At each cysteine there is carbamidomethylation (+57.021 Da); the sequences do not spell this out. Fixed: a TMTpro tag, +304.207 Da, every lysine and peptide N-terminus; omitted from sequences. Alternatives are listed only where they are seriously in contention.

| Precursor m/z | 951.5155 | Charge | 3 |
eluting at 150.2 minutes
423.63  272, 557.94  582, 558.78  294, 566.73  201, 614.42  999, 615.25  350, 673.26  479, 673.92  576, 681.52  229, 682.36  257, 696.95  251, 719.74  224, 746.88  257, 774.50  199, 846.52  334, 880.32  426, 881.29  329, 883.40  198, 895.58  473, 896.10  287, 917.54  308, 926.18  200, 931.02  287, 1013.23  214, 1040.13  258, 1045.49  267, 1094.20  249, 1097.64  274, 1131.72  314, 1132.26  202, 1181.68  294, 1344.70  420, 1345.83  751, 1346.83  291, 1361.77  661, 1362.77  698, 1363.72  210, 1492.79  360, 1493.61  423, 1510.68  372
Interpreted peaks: 880.32 (y7); 1361.77 (y12); 681.52 (y12++); 846.52 (b5); 917.54 (b6 +A); 1045.49 (b7 +Q); 1344.70 (b10 +SLV); 931.02 (b15++); 1094.20 (y20-H2O++ or y9); 1362.77 (y12 13C)
Call: VDEVVAQSLVFPAVTLCNLNGFR 90%
Calculated mass: 2851.5227 Da
Error: +0.7 ppm
Share of listed intensity explained: 27%
Bond coverage: 7 of 22
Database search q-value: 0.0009
Residues the ladder does not order: V1-V5, S8-V10, P12-T15, C17-R23

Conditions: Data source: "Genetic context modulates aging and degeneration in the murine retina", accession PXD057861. Source organism: Mus musculus. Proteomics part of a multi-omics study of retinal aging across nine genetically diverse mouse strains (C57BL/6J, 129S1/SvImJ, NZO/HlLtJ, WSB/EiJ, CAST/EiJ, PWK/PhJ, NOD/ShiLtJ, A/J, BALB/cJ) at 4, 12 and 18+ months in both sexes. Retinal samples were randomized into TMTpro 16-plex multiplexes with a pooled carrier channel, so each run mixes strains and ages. Sample details: material: retina; mixed conditions: nine mouse strains at 4, 12 and 18 months, both sexes, plus pooled carrier channel. Digest: trypsin. Acquisition: CID on Orbitrap Eclipse. The fragment scans are low resolution (about ±0.5 m/z).